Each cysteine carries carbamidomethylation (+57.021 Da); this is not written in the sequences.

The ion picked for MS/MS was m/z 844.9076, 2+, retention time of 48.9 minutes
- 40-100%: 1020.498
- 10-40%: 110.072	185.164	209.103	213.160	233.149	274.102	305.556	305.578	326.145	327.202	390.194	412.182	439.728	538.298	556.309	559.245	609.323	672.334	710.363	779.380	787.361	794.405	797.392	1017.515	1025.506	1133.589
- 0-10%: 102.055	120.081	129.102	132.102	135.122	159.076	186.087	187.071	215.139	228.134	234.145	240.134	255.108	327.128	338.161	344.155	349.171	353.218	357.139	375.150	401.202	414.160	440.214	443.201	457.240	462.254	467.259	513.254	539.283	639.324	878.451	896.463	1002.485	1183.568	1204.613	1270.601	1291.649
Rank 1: HAFSPVASVESASGETL
Probability correct: 99%
Also possible: nothing close
Modifications: none
Elemental formula: C73H113N19O27
Bond coverage: 11 of 16
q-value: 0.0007
Source protein: Alpha-2-HS-glycoprotein (Ahsg, P29699)
Taxon: Mus musculus
Specificity: one end was not made by the enzyme
Peak annotations:
ion	m/z
immonium E	102.06
immonium H	110.07
immonium F	120.08
y1+	132.10
b2+	209.10
y2-H2O+	215.14
y2+	233.15
SGE internal	274.10
b3-H2O+	338.16
ESAS internal	375.15
b8-H2O++	390.19
y4-H2O+	401.20
b9-H2O++	439.73
b4+	443.20
b10++	513.25
b6+	639.32
b7+	710.36
b8-H2O+	779.38
b8+	797.39
b9-H2O+	878.45
b9+	896.46
b10+	1025.51
b12+	1183.57
b13+	1270.60

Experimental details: Source organism: Mus musculus. The sample: treatment: pulsed SILAC heavy lysine diet. Digested with trypsin. Ions fragmented via HCD.